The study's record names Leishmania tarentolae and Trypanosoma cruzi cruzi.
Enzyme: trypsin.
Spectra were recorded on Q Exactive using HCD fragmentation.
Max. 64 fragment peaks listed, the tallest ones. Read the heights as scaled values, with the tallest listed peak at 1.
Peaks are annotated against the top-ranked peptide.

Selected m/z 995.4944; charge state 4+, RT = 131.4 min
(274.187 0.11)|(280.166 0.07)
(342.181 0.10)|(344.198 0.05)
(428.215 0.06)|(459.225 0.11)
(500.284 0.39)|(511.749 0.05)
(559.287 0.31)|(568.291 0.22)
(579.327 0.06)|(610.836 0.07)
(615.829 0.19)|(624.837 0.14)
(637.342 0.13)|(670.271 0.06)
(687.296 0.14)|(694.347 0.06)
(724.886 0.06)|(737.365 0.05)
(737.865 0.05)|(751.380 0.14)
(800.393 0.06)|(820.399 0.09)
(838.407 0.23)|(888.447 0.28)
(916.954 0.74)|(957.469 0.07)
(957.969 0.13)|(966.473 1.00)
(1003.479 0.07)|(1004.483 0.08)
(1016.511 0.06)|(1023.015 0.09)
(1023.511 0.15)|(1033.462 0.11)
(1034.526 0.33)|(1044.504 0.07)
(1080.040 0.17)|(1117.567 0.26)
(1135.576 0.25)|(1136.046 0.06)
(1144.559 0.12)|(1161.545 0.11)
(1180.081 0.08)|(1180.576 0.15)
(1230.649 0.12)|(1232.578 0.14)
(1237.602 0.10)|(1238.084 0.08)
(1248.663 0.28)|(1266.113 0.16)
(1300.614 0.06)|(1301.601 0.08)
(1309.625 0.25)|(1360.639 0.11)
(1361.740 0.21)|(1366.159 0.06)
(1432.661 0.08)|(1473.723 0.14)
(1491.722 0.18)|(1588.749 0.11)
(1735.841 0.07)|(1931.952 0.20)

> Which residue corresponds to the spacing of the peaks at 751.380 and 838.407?
Taking the difference yields 87.027, in agreement with serine (S), residue mass 87.032.

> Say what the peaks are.
274.187 -> y2 +VR, 500.284 -> y4 +PE, 637.342 -> y5 +H, 888.447 -> y7 +HN, 1003.479 -> y8 +D, 1161.545 -> y10 +SA, 1232.578 -> y11 +A, 1360.639 -> y12 +Q, 1473.723 -> y13 +L, 737.365 -> y13^2+, 1588.749 -> y14 +D, 1931.952 -> y17 +PFV, 966.473 -> y17^2+, 1023.015 -> y18^2+ +I, 1080.040 -> y19^2+ +N, 1144.559 -> y20^2+ +E, 1180.081 -> y21^2+ +A, 1237.602 -> y22^2+ +D, 1266.113 -> y23^2+ +G, 1309.625 -> y24^2+ +S, 1366.159 -> y25^2+ +L, 579.327 -> b5, 694.347 -> b6 +N[Deamidated], 751.380 -> b7 +G, 838.407 -> b8 +S, 1034.526 -> b10 +PV, 1135.576 -> b11 +T, 568.291 -> b11^2+, 1248.663 -> b12 +L, 624.837 -> b12^2+, 1361.740 -> b13 +L, 724.886 -> b14^2+ +S, 957.469 -> y17-18^2+, 957.969 -> y17-17^2+, 1136.046 -> y20-17^2+, 1300.614 -> y24-18^2+, 820.399 -> b8-18, 459.225 -> b9-18^2+, 1016.511 -> b10-18, 1117.567 -> b11-18, 559.287 -> b11-18^2+, 1230.649 -> b12-18, 615.829 -> b12-18^2+, 344.198 -> internal-PFV, 428.215 -> internal-AENI, 737.865 -> y13^2+ 13C, 1004.483 -> y8 13C, 1023.511 -> y18^2+ 13C, 1180.576 -> y21^2+ 13C

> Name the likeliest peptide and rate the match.
LLQSHN[Deamidated]GSPVTLLSGDAENIPFVDLQASADHNHPEVR (high)

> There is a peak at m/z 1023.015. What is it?
m/z 1023.015 is y18^2+: the last 18 residues (IPFVDLQASADHNHPEVR), charge 2+.

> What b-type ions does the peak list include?
b5, b6, b7, b8, b10, b11, b12, b13 and b14.